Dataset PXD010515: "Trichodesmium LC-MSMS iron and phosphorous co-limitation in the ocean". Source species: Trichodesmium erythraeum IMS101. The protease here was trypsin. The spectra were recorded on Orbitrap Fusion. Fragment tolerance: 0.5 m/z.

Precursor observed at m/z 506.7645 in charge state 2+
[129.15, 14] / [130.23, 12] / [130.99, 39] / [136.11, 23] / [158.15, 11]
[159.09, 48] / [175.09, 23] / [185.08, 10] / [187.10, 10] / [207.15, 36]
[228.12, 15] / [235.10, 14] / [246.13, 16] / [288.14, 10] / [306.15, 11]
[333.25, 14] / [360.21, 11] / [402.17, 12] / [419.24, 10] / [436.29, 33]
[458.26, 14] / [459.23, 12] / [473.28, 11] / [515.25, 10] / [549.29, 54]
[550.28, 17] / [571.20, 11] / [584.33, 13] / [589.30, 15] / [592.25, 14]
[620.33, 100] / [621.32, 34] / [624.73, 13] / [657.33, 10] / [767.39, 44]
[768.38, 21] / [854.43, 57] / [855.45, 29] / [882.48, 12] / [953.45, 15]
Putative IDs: {"SASFAINFR": 0.99}
Modifications: none
Chemical formula: C46H69N13O13
Explained intensity: 62%
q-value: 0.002
Protein: SPFH domain, Band 7 family protein (Tery_1873, Q114E5)
Organism: Trichodesmium erythraeum
Specificity: one end was not made by the enzyme
Annotated peaks: 175.09 y1, 436.29 y3, 549.29 y4, 620.33 y5, 767.39 y6, 854.43 y7, 159.09 b2, 246.13 b3, 158.15 y1-NH3, 228.12 b3-H2O, 130.99 a2, 550.28 y4+i, 621.32 y5+i, 768.38 y6+i, 855.45 y7+i